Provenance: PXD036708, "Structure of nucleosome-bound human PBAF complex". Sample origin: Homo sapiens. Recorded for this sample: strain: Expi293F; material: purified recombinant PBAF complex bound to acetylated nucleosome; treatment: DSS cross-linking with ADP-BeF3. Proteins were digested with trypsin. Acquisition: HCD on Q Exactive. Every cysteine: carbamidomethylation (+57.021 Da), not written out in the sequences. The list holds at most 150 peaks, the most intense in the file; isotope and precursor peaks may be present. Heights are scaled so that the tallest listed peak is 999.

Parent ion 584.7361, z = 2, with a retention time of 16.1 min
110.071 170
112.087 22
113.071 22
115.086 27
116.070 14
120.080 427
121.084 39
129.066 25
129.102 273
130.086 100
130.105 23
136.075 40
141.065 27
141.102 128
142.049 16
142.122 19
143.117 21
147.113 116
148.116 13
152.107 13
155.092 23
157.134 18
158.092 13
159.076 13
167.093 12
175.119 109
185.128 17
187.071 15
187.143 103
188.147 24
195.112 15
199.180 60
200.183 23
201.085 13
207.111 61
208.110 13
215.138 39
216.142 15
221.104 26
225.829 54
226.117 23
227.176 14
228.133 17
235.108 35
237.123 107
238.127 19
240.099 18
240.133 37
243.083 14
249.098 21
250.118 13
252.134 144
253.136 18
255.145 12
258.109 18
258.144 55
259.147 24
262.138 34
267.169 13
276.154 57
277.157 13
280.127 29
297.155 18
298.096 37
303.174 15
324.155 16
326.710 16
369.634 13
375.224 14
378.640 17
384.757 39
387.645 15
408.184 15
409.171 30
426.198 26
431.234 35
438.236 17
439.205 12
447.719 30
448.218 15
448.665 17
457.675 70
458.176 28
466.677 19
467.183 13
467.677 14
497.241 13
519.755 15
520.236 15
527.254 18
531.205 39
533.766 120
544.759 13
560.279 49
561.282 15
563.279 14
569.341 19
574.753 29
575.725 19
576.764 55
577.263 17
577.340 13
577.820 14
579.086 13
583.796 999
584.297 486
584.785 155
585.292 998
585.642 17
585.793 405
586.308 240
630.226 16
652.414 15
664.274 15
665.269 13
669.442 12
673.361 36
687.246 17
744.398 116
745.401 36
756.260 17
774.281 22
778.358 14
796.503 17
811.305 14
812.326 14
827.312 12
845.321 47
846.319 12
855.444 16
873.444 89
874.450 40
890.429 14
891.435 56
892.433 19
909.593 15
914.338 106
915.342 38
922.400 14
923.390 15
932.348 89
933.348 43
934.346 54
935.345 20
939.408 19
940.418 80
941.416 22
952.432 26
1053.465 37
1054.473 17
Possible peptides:
1. HCSTGSGSASFA - 0.99
Mods: only the fixed ones | Chemical formula: C46H69N15O19S | Monoisotopic mass: 1167.4615 Da | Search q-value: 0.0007 | Observed mass: 1167.458 Da
Assignments:
- 110.071: imm. H
- 120.080: imm. F
- 121.084: imm. F 13C
- 237.123: y2
- 238.127: y2 13C
- 298.096: b2
- 324.155: y3
- 378.640: b8-H2O++
- 387.645: b8++
- 457.675: b10-H2O++
- 458.176: b10-H2O++ 13C
- 466.677: b10++
- 467.183: b10++ 13C
- 531.205: b11-H2O++
- 575.725: precursor-H2O++
- 630.226: b6
- 687.246: b7
- 756.260: b8-H2O
- 774.281: b8
- 827.312: b9-H2O
- 845.321: b9
- 846.319: b9 13C
- 914.338: b10-H2O
- 915.342: b10-H2O 13C
- 932.348: b10
- 933.348: b10 13C